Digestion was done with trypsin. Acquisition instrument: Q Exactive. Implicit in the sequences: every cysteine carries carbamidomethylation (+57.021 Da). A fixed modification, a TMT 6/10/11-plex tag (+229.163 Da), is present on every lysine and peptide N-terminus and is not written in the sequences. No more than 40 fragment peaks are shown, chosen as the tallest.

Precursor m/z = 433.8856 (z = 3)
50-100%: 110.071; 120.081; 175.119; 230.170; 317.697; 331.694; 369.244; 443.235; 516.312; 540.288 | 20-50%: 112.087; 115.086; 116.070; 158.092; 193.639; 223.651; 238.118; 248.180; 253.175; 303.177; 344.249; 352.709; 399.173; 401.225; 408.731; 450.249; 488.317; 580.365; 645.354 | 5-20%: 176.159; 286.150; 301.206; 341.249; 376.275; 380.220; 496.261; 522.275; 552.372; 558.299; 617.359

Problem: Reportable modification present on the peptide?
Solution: Yes, as follows: phosphorylation on T6.

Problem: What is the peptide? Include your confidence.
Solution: RFEPGT(ph)QR
Confidence: secure, 99%

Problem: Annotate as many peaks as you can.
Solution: 112.087 = imm. R-NH3, 120.081 = imm. F, 158.092 = y1-NH3+, 175.119 = y1+, 193.639 = b1++, 230.170 = whole tag, 286.150 = y2-NH3+, 303.177 = y2+, 331.694 = b3++, 380.220 = b4++, 401.225 = precursor-H3PO4+++, 408.731 = b5++, 443.235 = y4-H3PO4+, 450.249 = b6-H3PO4++, 516.312 = b2-NH3+, 540.288 = y5-H3PO4+, 645.354 = b3-NH3+

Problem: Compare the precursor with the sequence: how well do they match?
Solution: Calculated m/z 433.8851 implies an error of +1.1 ppm.

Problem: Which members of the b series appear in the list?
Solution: b1, b3, b4 and b5.

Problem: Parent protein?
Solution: MOB kinase activator 3C (MOB3C, Q70IA8), residues 20 to 27.